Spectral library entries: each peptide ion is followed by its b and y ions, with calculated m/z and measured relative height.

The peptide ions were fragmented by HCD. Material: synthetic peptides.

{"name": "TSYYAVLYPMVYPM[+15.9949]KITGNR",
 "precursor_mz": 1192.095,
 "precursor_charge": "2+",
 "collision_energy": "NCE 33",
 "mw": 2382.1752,
 "peak_mz": [175.119, 352.150, 515.214, 586.251, 685.319, 711.865, 793.397, 798.403, 932.498, 1422.723, 1585.786],
 "RelativeIntensity": [12, 12, 10, 39, 32, 24, 23, 10, 34, 100, 21],
 "annotation": ["y1", "b3", "b4", "b5", "b6", "y12(2+)", "y13(2+)", "b7", "y8", "y12", "y13"]}

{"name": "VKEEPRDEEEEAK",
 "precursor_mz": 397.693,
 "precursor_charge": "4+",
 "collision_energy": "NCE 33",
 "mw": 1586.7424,
 "peak_mz": [147.113, 218.150, 228.171, 243.632, 247.141, 285.484, 347.193, 357.213, 411.186, 427.722, 476.235, 486.256, 492.243, 551.754, 556.765, 621.286, 680.797, 849.347, 854.437, 1112.522],
 "RelativeIntensity": [93, 100, 26, 2, 1, 3, 25, 13, 2, 23, 26, 8, 28, 7, 13, 2, 3, 7, 2, 2],
 "annotation": ["y1", "y2", "b2", "b4(2+)", "b6(3+)", "b7(3+)", "y3", "b3", "y10(3+)", "b7(2+)", "y4", "b4", "b8(2+)", "y9(2+)", "b9(2+)", "b10(2+)", "y11(2+)", "y7", "b7", "b9"]}

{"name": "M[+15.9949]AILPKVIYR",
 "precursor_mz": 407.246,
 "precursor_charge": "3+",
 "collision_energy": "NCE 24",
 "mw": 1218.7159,
 "peak_mz": [175.119, 219.080, 226.137, 275.671, 332.164, 335.701, 338.182, 339.719, 385.236, 388.245, 444.787, 445.248, 451.266, 501.329, 536.847, 542.301, 550.335, 670.396, 678.430, 769.464, 775.482, 888.567],
 "RelativeIntensity": [9, 10, 2, 15, 13, 2, 35, 5, 1, 100, 53, 6, 82, 26, 30, 1, 63, 1, 10, 1, 23, 2],
 "annotation": ["y1", "b2", "y3(2+)", "y4(2+)", "b3", "b6(2+)", "y2", "y5(2+)", "b7(2+)", "y6(2+)", "y7(2+)", "b4", "y3", "y8(2+)", "y9(2+)", "b5", "y4", "b6", "y5", "b7", "y6", "y7"]}

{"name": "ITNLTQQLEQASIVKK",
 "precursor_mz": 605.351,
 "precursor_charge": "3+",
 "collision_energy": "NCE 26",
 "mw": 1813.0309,
 "peak_mz": [147.113, 215.139, 275.208, 329.182, 374.276, 387.248, 442.266, 451.769, 487.360, 508.311, 543.314, 572.340, 574.392, 636.370, 645.429, 671.372, 686.893, 743.435, 773.488, 799.431, 800.457, 834.470, 850.981, 902.531, 912.515, 1015.615, 1041.557, 1143.673, 1271.732, 1372.779],
 "RelativeIntensity": [3, 22, 3, 9, 4, 1, 3, 1, 1, 1, 1, 2, 3, 6, 4, 1, 39, 19, 7, 3, 100, 1, 75, 9, 1, 5, 1, 4, 1, 2],
 "annotation": ["y1", "b2", "y2", "b3", "y3", "y7(2+)", "b4", "y8(2+)", "y4", "y9(2+)", "b5", "y10(2+)", "y5", "y11(2+)", "y6", "b6", "y12(2+)", "y13(2+)", "y7", "b7", "y14(2+)", "b15(2+)", "y15(2+)", "y8", "b8", "y9", "b9", "y10", "y11", "y12"]}

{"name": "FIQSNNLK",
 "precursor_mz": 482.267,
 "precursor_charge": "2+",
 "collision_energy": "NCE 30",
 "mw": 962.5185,
 "peak_mz": [147.113, 260.197, 261.160, 352.190, 374.240, 389.218, 408.732, 488.283, 575.315, 703.373, 816.457],
 "RelativeIntensity": [4, 5, 17, 3, 4, 2, 4, 7, 43, 100, 13],
 "annotation": ["y1", "y2", "b2", "y6(2+)", "y3", "b3", "y7(2+)", "y4", "y5", "y6", "y7"]}

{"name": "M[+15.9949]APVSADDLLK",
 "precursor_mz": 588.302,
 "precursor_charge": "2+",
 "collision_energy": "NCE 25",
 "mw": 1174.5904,
 "peak_mz": [147.113, 219.080, 260.197, 316.133, 373.281, 415.201, 430.740, 479.266, 488.308, 502.233, 514.785, 573.270, 603.335, 674.372, 688.297, 761.404, 803.324, 860.472, 916.408, 957.525, 1028.562],
 "RelativeIntensity": [3, 55, 1, 2, 1, 4, 1, 100, 2, 1, 2, 1, 2, 5, 1, 20, 1, 5, 1, 79, 3],
 "annotation": ["y1", "b2", "y2", "b3", "y3", "b4", "y8(2+)", "y9(2+)", "y4", "b5", "y10(2+)", "b6", "y5", "y6", "b7", "y7", "b8", "y8", "b9", "y9", "y10"]}

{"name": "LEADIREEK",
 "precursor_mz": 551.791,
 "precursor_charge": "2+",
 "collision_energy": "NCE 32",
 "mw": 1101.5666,
 "peak_mz": [147.113, 243.134, 276.155, 314.171, 337.695, 395.209, 405.198, 429.198, 430.727, 495.249, 542.282, 561.299, 674.383, 698.383, 789.410, 827.426, 860.447, 956.468, 989.490],
 "RelativeIntensity": [12, 65, 13, 6, 8, 2, 2, 7, 34, 33, 1, 9, 57, 3, 25, 13, 100, 11, 34],
 "annotation": ["y1", "b2", "y2", "b3", "y5(2+)", "y6(2+)", "y3", "b4", "y7(2+)", "y8(2+)", "b5", "y4", "y5", "b6", "y6", "b7", "y7", "b8", "y8"]}

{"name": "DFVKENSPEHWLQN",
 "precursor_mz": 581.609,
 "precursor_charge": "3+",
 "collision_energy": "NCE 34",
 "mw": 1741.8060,
 "peak_mz": [133.061, 261.119, 263.103, 362.171, 410.695, 459.222, 462.222, 592.273, 619.309, 685.312, 733.352, 741.854, 820.384, 1010.469, 1046.479, 1183.538],
 "RelativeIntensity": [100, 7, 40, 7, 1, 3, 1, 36, 5, 15, 7, 7, 3, 1, 5, 4],
 "annotation": ["y1", "y2", "b2", "b3", "b7(2+)", "b8(2+)", "y7(2+)", "b10(2+)", "b5", "b11(2+)", "b6", "b12(2+)", "b7", "y8", "b9", "b10"]}

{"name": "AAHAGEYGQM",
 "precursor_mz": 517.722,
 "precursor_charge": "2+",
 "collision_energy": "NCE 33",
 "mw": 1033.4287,
 "peak_mz": [143.081, 150.058, 269.124, 278.117, 280.140, 335.138, 350.656, 351.178, 379.167, 408.199, 443.196, 498.202, 537.242, 700.305, 757.326, 885.385],
 "RelativeIntensity": [1, 100, 2, 6, 48, 2, 7, 36, 15, 19, 2, 1, 79, 52, 43, 28],
 "annotation": ["b2", "y1", "b6(2+)", "y2", "b3", "y3", "b7(2+)", "b4", "b8(2+)", "b5", "b9(2+)", "y4", "b6", "b7", "b8", "b9"]}

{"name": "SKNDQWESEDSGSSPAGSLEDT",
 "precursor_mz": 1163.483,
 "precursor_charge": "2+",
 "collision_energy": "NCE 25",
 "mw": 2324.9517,
 "peak_mz": [120.066, 216.134, 235.092, 330.177, 364.135, 445.204, 477.219, 564.251, 573.263, 621.273, 692.310, 759.342, 789.362, 853.350, 876.395, 881.861, 888.385, 925.377, 963.427, 975.417, 981.919, 1020.448, 1046.441, 1103.954, 1104.459, 1107.480, 1219.486, 1222.507, 1306.518, 1351.550, 1363.540, 1438.582, 1450.572, 1537.604, 1705.694, 1762.715, 1849.747, 1962.831],
 "RelativeIntensity": [2, 7, 6, 5, 8, 11, 8, 3, 15, 11, 2, 19, 100, 4, 21, 4, 28, 5, 4, 8, 5, 7, 5, 5, 23, 6, 15, 3, 9, 3, 4, 6, 12, 26, 9, 3, 2, 2],
 "annotation": ["y1", "b2", "y2", "b3", "y3", "b4", "y4", "y5", "b5", "y6", "y7", "b6", "y8", "b16(2+)", "y9", "b17(2+)", "b7", "b18(2+)", "y10", "b8", "b19(2+)", "y11", "b20(2+)", "b21(2+)", "b9", "y12", "b10", "y13", "b11", "y14", "b12", "y15", "b13", "b14", "b16", "b17", "b18", "b19"]}

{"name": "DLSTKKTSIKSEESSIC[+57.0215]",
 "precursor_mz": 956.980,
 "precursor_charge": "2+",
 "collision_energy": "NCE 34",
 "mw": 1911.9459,
 "peak_mz": [179.048, 229.118, 292.133, 316.150, 379.165, 417.198, 466.197, 545.293, 551.827, 595.239, 595.343, 659.864, 673.388, 724.386, 767.902, 774.436, 799.409, 811.418, 842.925, 861.468, 867.960, 899.467, 939.409, 974.552, 1052.493, 1102.647, 1139.525, 1189.679, 1240.573, 1318.721, 1368.667, 1447.764],
 "RelativeIntensity": [100, 48, 28, 15, 3, 6, 2, 6, 7, 4, 5, 11, 19, 23, 16, 17, 4, 39, 5, 10, 32, 8, 19, 23, 3, 8, 6, 4, 8, 8, 8, 3],
 "annotation": ["y1", "b2", "y2", "b3", "y3", "b4", "y4", "b5", "b10(2+)", "y5", "b11(2+)", "b12(2+)", "b6", "b13(2+)", "b14(2+)", "b7", "y14(2+)", "b15(2+)", "y15(2+)", "b8", "b16(2+)", "y16(2+)", "y8", "b9", "y9", "b10", "y10", "b11", "y11", "b12", "y12", "b13"]}

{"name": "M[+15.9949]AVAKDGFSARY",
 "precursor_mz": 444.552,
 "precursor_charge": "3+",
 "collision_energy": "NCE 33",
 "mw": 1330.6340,
 "peak_mz": [182.081, 219.080, 318.148, 338.182, 409.219, 472.235, 496.251, 507.754, 557.288, 592.807, 643.320, 700.341, 815.368, 943.463, 1014.500],
 "RelativeIntensity": [35, 11, 9, 12, 29, 27, 100, 17, 8, 5, 18, 71, 76, 10, 5],
 "annotation": ["y1", "b2", "b3", "y2", "y3", "y8(2+)", "y4", "y9(2+)", "y10(2+)", "y11(2+)", "y5", "y6", "y7", "y8", "y9"]}

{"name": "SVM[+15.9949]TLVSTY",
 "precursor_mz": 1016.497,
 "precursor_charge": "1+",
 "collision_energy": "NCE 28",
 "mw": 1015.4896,
 "peak_mz": [187.108, 283.129, 334.143, 370.161, 435.191, 548.275, 582.313, 647.343, 734.375],
 "RelativeIntensity": [6, 5, 49, 6, 97, 100, 4, 54, 10],
 "annotation": ["b2", "y2", "b3", "y3", "b4", "b5", "y5", "b6", "b7"]}